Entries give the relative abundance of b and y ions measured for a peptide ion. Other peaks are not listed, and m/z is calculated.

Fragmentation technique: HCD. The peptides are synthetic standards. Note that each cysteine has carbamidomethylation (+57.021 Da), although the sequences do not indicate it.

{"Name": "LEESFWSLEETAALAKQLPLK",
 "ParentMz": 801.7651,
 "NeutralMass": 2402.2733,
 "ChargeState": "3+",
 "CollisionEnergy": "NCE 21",
 "mz": [147.113,243.134,357.250,372.177,459.209,598.392,606.277,641.890,706.411,762.953,792.356,806.469,899.509,973.043,1016.559,1072.549,1081.081,1145.602],
 "y": [4.8,90.2,5.6,26.0,16.1,2.7,19.4,3.6,11.3,20.0,13.4,77.8,96.1,32.8,49.8,11.6,100.0,11.5],
 "label": ["y1","b2","y3","b3","b4","y5","b5","y12^2+","y13^2+","y14^2+","b6","y15^2+","y16^2+","y17^2+","y18^2+","b19^2+","y19^2+","y20^2+"]}

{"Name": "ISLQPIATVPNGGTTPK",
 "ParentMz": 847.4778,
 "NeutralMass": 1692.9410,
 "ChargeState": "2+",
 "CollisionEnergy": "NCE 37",
 "mz": [147.113,201.123,244.166,314.207,345.213,386.203,442.266,446.261,503.282,539.319,560.304,674.347,771.400,870.468,971.516,1042.553,1155.637,1252.690],
 "y": [4.3,42.3,17.1,4.7,6.0,1.5,4.4,2.2,4.2,1.5,10.0,4.2,100.0,12.2,13.8,17.9,3.7,26.2],
 "label": ["y1","b2","y2","b3","y3","y8^2+","b4","y4","y5","b5","y6","y7","y8","y9","y10","y11","y12","y13"]}

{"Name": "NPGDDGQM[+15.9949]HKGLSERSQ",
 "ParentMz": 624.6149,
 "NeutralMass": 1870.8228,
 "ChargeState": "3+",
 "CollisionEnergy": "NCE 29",
 "mz": [147.076,212.103,234.108,269.124,384.151,390.210,452.746,499.178,519.252,521.275,548.727,594.793,606.284,658.822,687.333,719.368,744.847,776.390,802.360,830.871,879.397,904.485,1041.544],
 "y": [4.3,31.2,2.7,3.8,6.6,3.5,16.7,6.0,5.2,10.3,2.7,10.0,32.6,3.7,59.8,7.7,51.4,58.6,42.9,100.0,14.6,7.0,2.9],
 "label": ["y1","b2","y2","b3","b4","y3","y8^2+","b5","y4","y9^2+","b10^2+","y10^2+","y5","y11^2+","y12^2+","y6","y13^2+","y7","y14^2+","y15^2+","y16^2+","y8","y9"]}

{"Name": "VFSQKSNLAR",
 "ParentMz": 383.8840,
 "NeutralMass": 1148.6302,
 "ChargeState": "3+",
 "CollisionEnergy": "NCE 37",
 "mz": [175.119,246.156,247.144,344.709,359.240,452.254,473.283,525.788,560.315,688.410,816.469,903.501,904.489],
 "y": [32.4,14.7,2.3,6.4,11.6,3.9,21.4,0.7,100.0,54.5,7.0,4.1,1.9],
 "label": ["y1","y2","b2","y6^2+","y3","y8^2+","y4","y9^2+","y5","y6","y7","y8","b8"]}

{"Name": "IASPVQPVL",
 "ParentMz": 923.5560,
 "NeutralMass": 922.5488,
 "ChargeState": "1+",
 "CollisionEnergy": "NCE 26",
 "mz": [185.128,231.170,272.160,328.223,369.213,456.282,468.282,555.350,596.340,652.403,693.393,739.435,792.461,810.472],
 "y": [0.5,5.2,3.0,20.4,2.5,24.5,15.3,0.6,100.0,49.8,6.0,23.2,17.2,0.9],
 "label": ["b2","y2","b3","y3","b4","y4","b5","y5","b6","y6","b7","y7","b8","y8"]}

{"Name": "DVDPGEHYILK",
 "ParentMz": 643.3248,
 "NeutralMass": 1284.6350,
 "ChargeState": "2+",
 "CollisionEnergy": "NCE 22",
 "mz": [147.113,215.103,260.197,330.130,478.764,536.277,585.811,613.246,673.403,750.305,802.446,859.467,956.520,1026.453,1071.547,1139.537],
 "y": [20.9,12.8,3.3,15.5,100.0,36.4,7.0,1.3,2.8,1.8,1.6,2.9,28.2,3.6,12.0,6.4],
 "label": ["y1","b2","y2","b3","y8^2+","y9^2+","y10^2+","b6","y5","b7","y6","y7","y8","b9","y9","b10"]}